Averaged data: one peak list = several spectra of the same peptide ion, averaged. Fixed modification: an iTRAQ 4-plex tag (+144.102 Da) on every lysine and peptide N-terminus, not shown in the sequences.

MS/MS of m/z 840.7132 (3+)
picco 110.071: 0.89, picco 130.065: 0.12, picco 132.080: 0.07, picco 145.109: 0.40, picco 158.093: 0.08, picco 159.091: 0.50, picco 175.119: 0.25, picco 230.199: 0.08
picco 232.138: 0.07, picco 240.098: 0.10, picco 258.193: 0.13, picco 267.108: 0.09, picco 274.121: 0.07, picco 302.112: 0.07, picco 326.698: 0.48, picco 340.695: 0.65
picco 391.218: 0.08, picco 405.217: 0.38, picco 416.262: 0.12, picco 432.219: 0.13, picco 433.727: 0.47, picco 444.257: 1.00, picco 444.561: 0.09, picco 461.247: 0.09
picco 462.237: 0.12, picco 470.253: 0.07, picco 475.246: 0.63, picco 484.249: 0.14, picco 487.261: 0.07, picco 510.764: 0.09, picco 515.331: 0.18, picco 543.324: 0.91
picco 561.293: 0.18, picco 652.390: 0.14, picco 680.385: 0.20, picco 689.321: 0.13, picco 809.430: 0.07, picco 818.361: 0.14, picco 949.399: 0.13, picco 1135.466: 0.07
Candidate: IGEVHEGTATMDWMEQEQER [almost certain, 99%]
Mods: only the fixed ones; Formula: C102[13C]3H162N29[15N]O38S2; Calculated mass: 2519.1179 Da; Explained intensity: 85%; Taxon: Arabidopsis thaliana; Order taken from the database: G2-E3, A9-W13, Q16-E17, Q18-E19
Annotation: {"110.071": "immonium H", "145.109": "intact tag", "158.093": "y1-17", "159.091": "immonium W", "175.119": "y1", "230.199": "a1", "258.193": "b1", "267.108": "internal HE", "274.121": "internal DW-28", "302.112": "internal DW", "340.695": "b5^2", "405.217": "b6^2", "416.262": "a3", "432.219": "y3", "433.727": "b7^2", "444.257": "b3", "475.246": "b8-18^2", "484.249": "b8^2", "510.764": "b9-18^2", "515.331": "a4", "543.324": "b4", "561.293": "b10-18^2", "652.390": "a5", "680.385": "b5", "689.321": "y5", "809.430": "b6", "818.361": "y6", "949.399": "y7"}

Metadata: Organism(s): Arabidopsis thaliana. Ions fragmented via HCD.